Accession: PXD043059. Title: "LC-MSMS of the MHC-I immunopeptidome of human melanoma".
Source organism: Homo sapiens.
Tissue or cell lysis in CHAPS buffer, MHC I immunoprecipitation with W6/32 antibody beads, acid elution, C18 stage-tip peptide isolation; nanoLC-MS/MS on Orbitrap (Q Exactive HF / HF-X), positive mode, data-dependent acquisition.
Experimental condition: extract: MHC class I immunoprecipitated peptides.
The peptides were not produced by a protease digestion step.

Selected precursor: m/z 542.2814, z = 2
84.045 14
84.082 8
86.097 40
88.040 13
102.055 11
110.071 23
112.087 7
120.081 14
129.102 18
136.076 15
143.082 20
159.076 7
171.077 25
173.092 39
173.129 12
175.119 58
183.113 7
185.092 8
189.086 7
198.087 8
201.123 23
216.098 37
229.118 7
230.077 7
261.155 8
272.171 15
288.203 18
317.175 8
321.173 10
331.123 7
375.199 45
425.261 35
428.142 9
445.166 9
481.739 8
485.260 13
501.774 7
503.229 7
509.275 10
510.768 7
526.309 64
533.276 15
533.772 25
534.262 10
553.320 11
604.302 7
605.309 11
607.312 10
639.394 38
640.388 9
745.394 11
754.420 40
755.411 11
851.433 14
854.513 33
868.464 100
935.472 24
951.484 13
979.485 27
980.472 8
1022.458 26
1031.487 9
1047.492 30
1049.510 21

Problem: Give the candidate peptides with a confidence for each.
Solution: NTNDLTHLR
Probability: 99%

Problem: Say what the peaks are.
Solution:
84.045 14 ?
84.082 8 ?
86.097 40 immonium L/I
88.040 13 immonium D
102.055 11 ?
110.071 23 immonium H
112.087 7 immonium R-NH3
120.081 14 ?
129.102 18 ?
136.076 15 ?
143.082 20 ?
159.076 7 ?
171.077 25 ?
173.092 39 ?
173.129 12 ?
175.119 58 y1
183.113 7 ?
185.092 8 ?
189.086 7 ?
198.087 8 b2-H2O
201.123 23 int DL-CO
216.098 37 b2
229.118 7 int DL
230.077 7 int ND
261.155 8 ?
272.171 15 ?
288.203 18 y2
317.175 8 ?
321.173 10 ?
331.123 7 int TND
375.199 45 ?
425.261 35 y3
428.142 9 b4-NH3
445.166 9 b4
481.739 8 ?
485.260 13 y8++
501.774 7 ?
503.229 7 ?
509.275 10 ?
510.768 7 ?
526.309 64 y4
533.276 15 precursor-H2O++
533.772 25 precursor-NH3++
534.262 10 ?
553.320 11 ?
604.302 7 ?
605.309 11 ?
607.312 10 ?
639.394 38 y5
640.388 9 ?
745.394 11 ?
754.420 40 y6
755.411 11 ?
851.433 14 y7-NH3
854.513 33 ?
868.464 100 y7
935.472 24 ?
951.484 13 ?
979.485 27 ?
980.472 8 ?
1022.458 26 ?
1031.487 9 ?
1047.492 30 ?
1049.510 21 ?

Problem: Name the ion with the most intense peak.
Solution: Assignment for m/z 868.464: y7, i.e. the last 7 residues (NDLTHLR), charge 1+.

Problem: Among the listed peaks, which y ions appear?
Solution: y1, y2, y3, y4, y5, y6, y7 and y8.